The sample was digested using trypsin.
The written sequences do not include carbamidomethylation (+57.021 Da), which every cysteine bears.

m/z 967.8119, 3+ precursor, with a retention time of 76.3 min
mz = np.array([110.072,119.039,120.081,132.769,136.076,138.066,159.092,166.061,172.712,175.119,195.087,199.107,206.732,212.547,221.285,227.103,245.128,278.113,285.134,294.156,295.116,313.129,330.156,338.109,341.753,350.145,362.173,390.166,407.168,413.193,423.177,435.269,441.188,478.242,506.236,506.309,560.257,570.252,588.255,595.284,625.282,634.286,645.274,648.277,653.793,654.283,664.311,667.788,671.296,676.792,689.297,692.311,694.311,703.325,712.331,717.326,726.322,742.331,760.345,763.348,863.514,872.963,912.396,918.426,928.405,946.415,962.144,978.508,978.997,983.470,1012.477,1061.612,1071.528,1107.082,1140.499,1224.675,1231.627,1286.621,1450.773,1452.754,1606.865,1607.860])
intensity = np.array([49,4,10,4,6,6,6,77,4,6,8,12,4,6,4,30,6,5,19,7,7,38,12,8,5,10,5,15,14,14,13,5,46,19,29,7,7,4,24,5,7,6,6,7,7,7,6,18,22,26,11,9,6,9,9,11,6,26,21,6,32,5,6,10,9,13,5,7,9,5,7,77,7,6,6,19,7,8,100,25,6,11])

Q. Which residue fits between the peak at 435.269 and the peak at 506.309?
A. A gap of 71.040 fits alanine (A), residue mass 71.037.

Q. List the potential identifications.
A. [Formyl]-HFQFTAWPDHGVPEYPTPFLAFLR (0.90)

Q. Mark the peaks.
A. 110.072: imm H, 120.081: imm F, 136.076: imm Y, 138.066: a1, 159.092: imm W, 166.061: b1, 175.119: y1, 195.087: int. HG, 199.107: int. PT, 227.103: int. PE, 245.128: int. PF, 285.134: a2, 294.156: int. HGV, 295.116: b2-H2O, 313.129: b2, 350.145: int. PDH, 362.173: int. YPT, 390.166: int. PEY, 407.168: int. PDHG, 413.193: a3, 423.177: b3-H2O, 435.269: y3, 441.188: b3, 506.236: int. FTAW, 506.309: y4, 560.257: a4, 570.252: b4-H2O, 588.255: b4, 648.277: b10 2+, 667.788: b11-H2O 2+, 671.296: b5-H2O, 676.792: b11 2+, 689.297: b5, 717.326: b12-H2O 2+, 726.322: b12 2+, 742.331: b6-H2O, 760.345: b6, 863.514: y7, 912.396: b15-NH3 2+, 918.426: a7, 928.405: b7-H2O, 946.415: b7, 962.144: precursor-NH3 3+, 978.508: y17 2+, 1061.612: y9, 1071.528: y18 2+, 1140.499: b9-H2O, 1224.675: y10, 1286.621: y22-NH3 2+, 1450.773: y12, 1606.865: y14, 1607.860: y14 isotope

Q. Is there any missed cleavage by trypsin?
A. Missed cleavages: none.

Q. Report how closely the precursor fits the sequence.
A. From the calculated m/z, 967.8098, an error of +2.2 ppm follows.